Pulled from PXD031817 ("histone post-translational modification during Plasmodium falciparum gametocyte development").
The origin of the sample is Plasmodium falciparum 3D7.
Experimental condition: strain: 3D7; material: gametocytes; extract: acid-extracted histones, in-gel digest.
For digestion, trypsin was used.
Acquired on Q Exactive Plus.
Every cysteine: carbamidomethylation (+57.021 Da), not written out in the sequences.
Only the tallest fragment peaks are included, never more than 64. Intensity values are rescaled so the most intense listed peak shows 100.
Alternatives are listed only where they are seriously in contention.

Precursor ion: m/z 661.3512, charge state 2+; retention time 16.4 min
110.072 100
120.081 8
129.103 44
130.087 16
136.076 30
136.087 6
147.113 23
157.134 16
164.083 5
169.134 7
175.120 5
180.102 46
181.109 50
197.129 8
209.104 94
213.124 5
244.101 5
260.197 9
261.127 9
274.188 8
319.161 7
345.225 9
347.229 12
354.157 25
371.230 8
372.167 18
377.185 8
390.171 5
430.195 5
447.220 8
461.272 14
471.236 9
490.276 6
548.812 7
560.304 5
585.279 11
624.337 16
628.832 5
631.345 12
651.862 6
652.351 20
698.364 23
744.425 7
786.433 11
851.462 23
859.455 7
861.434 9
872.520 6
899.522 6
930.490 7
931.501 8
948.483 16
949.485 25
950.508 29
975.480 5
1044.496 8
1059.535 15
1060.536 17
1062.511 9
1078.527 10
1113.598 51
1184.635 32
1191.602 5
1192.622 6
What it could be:
1. HAYVNIYNSLK | near certain, 99%
Formula: C61H92N16O17 | Precursor mass error: +3.9 ppm | Matched intensity: 62% | Backbone bonds with an ion: 10 of 10 | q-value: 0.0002 | Protein match: Osmiophilic body protein G377 (PF3D7_1250100, Q8I4T3) | Location: 291-301 | Species: Plasmodium falciparum
What each peak is:
  147.113 y1
  260.197 y2
  347.229 y3
  461.272 y4
  624.337 y5
  851.462 y7
  1113.598 y9
  1184.635 y10
  209.104 b2
  372.167 b3
  471.236 b4
  585.279 b5
  698.364 b6
  861.434 b7
  1062.511 b9
  129.103 y1-H2O
  130.087 y1-NH3
  354.157 b3-H2O
  1044.496 b9-H2O
  181.109 a2
  652.351 parent-H2O++
  377.185 YVN internal
  110.072 imm(H)
  136.076 imm(Y)